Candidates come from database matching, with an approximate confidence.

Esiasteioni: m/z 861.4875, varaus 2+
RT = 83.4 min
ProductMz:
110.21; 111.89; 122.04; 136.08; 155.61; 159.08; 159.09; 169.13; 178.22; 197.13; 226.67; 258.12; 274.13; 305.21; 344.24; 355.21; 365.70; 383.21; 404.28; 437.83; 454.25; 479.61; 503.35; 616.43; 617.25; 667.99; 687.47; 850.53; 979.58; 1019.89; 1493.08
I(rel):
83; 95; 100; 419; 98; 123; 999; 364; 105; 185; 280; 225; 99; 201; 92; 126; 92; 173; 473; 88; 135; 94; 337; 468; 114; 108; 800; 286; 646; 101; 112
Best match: [+304.2071]-VVLAYEPVWAIGT
Confidence in the match: 99%
Modifications: a TMTpro tag on the N-terminus
Formula: C77[13C]7H129N15[15N]2O21
Calculated monoisotopic mass: 1720.9724 Da
Source protein: Triosephosphate isomerase (TPI1, P60174)
Measured neutral mass: 1720.960 Da
Termini: one end was not made by the enzyme
Peaks accounted for:
136.08	immonium Y
159.08	y2-H2O
159.09	immonium W
169.13	internal PV-CO
197.13	internal PV
258.12	internal WA
305.21	whole tag
383.21	internal PVW
404.28	b1
454.25	internal PVWA
503.35	b2
616.43	b3
687.47	b4
850.53	b5
979.58	b6

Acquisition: Source organism: Homo sapiens. Sample conditions: strain: LNCaP; material: nuclear lysate. The digestion used trypsin. Recorded with HCD fragmentation (instrument: Orbitrap Exploris 480).